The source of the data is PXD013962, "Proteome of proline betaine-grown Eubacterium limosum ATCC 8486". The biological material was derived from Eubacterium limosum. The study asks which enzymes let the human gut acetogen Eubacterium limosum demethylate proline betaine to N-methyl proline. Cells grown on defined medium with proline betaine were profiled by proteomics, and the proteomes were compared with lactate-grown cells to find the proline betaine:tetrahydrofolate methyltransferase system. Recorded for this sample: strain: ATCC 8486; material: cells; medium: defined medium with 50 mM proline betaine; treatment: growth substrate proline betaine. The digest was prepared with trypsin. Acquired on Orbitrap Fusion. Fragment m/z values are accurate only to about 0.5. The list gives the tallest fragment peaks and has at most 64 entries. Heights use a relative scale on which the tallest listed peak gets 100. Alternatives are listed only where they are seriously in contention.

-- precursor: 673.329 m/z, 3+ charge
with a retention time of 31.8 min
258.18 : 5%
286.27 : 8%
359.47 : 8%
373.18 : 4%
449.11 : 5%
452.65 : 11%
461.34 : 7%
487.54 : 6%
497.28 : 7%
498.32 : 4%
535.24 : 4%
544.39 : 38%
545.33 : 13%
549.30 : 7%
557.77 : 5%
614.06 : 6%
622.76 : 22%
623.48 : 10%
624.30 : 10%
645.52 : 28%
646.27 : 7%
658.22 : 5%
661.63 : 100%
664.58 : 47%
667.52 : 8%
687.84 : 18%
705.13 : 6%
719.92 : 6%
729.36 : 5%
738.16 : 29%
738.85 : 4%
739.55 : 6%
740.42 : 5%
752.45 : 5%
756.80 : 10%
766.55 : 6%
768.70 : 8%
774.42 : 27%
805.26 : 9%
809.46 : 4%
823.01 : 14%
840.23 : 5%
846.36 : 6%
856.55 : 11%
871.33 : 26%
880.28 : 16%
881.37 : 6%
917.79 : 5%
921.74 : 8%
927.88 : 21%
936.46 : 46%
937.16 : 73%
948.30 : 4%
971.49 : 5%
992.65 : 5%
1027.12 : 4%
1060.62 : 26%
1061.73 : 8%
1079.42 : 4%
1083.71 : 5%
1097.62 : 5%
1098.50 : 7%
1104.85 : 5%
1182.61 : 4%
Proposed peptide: EFKLDDYDAFETGQVIK (99%)
Modifications: none
Monoisotopic mass: 2016.9680 Da
Cleavages seen: 9 of 16
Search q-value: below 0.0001
From protein: Large ribosomal subunit protein uL3 (rplC, A0AAC9QT12)
Position in protein: 82-98
Neutral mass: 2016.965 Da
Annotation: 359.47 (y3); 461.34 (y8 2+); 487.54 (y4); 544.39 (y5); 545.33 (y5 isotope); 549.30 (b9 2+); 622.76 (b10 2+); 645.52 (y6); 667.52 (precursor-H2O 3+); 738.16 (b12 2+); 766.55 (b13 2+); 774.42 (y7); 880.28 (b15 2+); 921.74 (y8); 927.88 (b16-H2O 2+ or b16-NH3 2+); 936.46 (b16 2+); 992.65 (y9); 1097.62 (b9)